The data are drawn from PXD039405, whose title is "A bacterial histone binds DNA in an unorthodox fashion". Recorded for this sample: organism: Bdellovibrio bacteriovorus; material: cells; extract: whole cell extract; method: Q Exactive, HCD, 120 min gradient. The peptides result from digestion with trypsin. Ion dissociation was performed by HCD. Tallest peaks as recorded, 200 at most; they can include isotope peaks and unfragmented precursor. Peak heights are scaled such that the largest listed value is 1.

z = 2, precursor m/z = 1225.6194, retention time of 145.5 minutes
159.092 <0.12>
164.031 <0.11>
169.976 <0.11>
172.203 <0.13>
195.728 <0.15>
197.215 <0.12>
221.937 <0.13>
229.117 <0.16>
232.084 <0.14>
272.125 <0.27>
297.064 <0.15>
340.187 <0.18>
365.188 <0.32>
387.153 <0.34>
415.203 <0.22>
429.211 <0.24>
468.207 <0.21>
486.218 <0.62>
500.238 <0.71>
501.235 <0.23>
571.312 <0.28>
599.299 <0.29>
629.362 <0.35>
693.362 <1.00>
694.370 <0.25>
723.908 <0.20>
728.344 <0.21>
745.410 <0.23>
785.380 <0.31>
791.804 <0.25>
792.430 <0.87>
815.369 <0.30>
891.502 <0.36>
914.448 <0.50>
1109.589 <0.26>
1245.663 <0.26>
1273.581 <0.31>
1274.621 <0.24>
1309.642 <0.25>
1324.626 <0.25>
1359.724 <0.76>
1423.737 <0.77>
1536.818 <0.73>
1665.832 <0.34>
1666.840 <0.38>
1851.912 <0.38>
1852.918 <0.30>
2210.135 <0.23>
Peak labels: 365.188: y3, 693.362: y6, 792.430: y7, 891.502: y8, 1109.589: y10, 1423.737: y13, 1536.818: y14, 1665.832: y15, 1851.912: y16, 272.125: b3, 486.218: b5, 599.299: b6, 785.380: b7, 629.362: y6-CH4SO, 1359.724: y13-CH4SO, 468.207: b5-H2O, 1324.626: b12-NH3, 571.312: a6, 229.117: int(DL), 387.153: int(GDVD), 159.092: imm(W), 694.370: y6 M+1, 1666.840: y15 M+1, 1852.918: y16 M+1
Proposed sequence: VGDVDLWEINEAFAVVTQVAM[Oxidation]K
Probability correct: 0.98
Alternatives: -
Protein match: Acetyl-CoA acetyltransferase (B9G79_08670, A0A1Z3N832); Species: Bdellovibrio bacteriovorus; Measured neutral mass: 2449.224 Da; Order taken from the database: V1-D3, V4-D5, N10-A12, F13-A14, T17-V19, A20-K22